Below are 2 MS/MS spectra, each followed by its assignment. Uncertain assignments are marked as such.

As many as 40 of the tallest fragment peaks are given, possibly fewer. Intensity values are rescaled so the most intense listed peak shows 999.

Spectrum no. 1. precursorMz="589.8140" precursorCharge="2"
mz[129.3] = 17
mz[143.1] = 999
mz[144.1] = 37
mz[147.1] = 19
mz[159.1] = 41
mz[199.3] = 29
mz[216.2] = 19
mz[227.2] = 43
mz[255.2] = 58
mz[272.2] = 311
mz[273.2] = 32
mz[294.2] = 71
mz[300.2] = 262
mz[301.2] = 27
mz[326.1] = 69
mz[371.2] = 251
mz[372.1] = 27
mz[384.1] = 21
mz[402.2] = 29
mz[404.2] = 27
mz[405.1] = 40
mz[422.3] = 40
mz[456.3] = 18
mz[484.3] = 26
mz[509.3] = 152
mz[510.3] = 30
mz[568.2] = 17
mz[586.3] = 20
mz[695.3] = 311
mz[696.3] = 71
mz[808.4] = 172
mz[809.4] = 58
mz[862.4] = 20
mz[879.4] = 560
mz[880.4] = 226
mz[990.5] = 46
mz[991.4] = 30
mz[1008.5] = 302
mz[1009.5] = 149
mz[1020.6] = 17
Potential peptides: {"[+57.0215]-IEAIWSQFK": "80%"}
Explained peaks:
147.1  y1
294.2  y2
422.3  y3
509.3  y4
255.2  y4 2+
695.3  y5
808.4  y6
879.4  y7
1008.5  y8
300.2  b2
371.2  b3
484.3  b4
404.2  y3-H2O
990.5  y8-H2O
143.1  a1
272.2  a2
159.1  imm. W
372.1  b3 isotope
510.3  y4 isotope
696.3  y5 isotope
809.4  y6 isotope
880.4  y7 isotope
1009.5  y8 isotope

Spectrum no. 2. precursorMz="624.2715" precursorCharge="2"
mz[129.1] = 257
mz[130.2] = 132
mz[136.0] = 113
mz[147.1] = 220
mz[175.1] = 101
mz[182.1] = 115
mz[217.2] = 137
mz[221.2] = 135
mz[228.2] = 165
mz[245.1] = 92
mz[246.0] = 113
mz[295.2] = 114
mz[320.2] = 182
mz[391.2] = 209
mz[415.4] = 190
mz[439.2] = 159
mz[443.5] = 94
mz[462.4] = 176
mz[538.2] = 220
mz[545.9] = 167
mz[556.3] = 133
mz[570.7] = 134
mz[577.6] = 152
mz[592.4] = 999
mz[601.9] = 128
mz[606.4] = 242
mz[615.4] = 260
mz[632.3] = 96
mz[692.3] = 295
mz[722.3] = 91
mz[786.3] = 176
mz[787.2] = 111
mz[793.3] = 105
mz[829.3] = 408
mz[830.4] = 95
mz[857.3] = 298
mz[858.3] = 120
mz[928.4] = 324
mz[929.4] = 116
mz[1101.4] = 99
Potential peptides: {"[+57.0215]-DM[+15.9949]VHDDAPFK": "50%", "D[+57.0215]M[+15.9949]VHDDAPFK": "40%"}
The site of the modification is ambiguous.
Explained peaks, taking the likeliest candidate:
147.1  y1
462.4  y4
692.3  y6
829.3  y7
415.4  y7 2+
928.4  y8
320.2  b2
556.3  b4
786.3  b6
857.3  b7
1101.4  b9
129.1  y1-H2O
538.2  b4-H2O
391.2  y3 or a3
615.4  precursor-H2O 2+
787.2  b6 isotope
830.4  y7 isotope
858.3  b7 isotope
929.4  y8 isotope

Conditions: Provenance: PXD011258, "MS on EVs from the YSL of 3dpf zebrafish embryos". The origin of the sample is Danio rerio. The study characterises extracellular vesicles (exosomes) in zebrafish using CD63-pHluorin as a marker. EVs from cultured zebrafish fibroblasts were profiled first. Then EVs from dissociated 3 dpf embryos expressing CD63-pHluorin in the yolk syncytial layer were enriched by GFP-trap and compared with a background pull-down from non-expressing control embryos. Sample details: material: extracellular vesicles. Proteolysis: trypsin. Instrument: LTQ Orbitrap, HCD. MS2 resolution: low (0.5 m/z tolerance).